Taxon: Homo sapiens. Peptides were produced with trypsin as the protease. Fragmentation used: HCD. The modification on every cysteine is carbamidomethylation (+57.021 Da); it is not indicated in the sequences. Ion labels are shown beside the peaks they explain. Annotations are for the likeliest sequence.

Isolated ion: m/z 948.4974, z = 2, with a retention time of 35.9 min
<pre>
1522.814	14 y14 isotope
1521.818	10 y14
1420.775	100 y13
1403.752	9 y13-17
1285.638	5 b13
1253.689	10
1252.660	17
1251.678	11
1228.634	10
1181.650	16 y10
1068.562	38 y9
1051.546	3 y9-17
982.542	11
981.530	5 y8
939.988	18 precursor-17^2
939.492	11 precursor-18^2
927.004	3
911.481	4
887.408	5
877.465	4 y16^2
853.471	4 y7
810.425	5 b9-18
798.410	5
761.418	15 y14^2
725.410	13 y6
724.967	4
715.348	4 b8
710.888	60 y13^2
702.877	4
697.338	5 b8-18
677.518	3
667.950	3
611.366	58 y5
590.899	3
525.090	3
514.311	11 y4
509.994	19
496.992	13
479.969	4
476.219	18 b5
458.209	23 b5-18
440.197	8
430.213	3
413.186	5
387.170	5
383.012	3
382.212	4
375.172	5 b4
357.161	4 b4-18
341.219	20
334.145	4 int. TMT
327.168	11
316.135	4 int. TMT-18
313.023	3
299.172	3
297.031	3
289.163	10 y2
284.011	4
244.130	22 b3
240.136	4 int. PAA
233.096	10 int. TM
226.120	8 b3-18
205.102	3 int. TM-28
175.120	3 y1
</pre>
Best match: AATMTPAAISQQNPPKNR (99%)
Mods: none
Elemental formula: C79H134N26O26S
Calculated mass: 1894.9683 Da
Explained intensity: 72%
Backbone bonds with an ion: 13 of 17
Taxon: Homo sapiens
Neutral mass: 1894.980 Da
Stretches of unproven order: P6-A8, P15-K16